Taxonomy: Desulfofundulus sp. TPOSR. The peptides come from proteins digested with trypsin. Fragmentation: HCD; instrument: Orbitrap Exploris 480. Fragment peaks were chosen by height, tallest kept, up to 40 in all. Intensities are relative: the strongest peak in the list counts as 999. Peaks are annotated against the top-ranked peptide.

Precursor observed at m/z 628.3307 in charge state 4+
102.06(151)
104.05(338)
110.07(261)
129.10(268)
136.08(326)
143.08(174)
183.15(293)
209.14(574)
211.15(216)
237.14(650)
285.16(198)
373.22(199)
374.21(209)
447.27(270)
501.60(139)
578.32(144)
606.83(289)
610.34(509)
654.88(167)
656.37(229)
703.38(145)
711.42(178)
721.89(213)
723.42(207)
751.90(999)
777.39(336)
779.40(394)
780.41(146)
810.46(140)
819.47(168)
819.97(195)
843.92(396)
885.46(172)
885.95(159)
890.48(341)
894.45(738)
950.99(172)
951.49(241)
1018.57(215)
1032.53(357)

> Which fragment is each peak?
373.22: y3 | 777.39: y7 | 890.48: y8 | 1018.57: y9 | 578.32: y10(2+) | 606.83: y11(2+) | 656.37: y12(2+) | 721.89: y13(2+) | 779.40: y14(2+) | 843.92: y15(2+) | 894.45: y16(2+) | 950.99: y17(2+) | 1032.53: y18(2+) | 237.14: b2 | 447.27: b4 | 610.34: b5 | 723.42: b6 | 951.49: b17-18(2+) | 209.14: a2 | 183.15: PI-28 internal | 211.15: PI internal | 374.21: PIY internal | 102.06: imm(E) | 104.05: imm(M) | 110.07: imm(H) | 136.08: imm(Y)

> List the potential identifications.
HVPIYITEDMVGHKLGEFAPTR (confidence 99%)

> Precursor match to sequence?
The m/z calculates to 628.3270, so the error is +5.9 ppm.

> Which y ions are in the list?
y3, y7, y8, y9, y10, y11, y12, y13, y14, y15, y16, y17 and y18.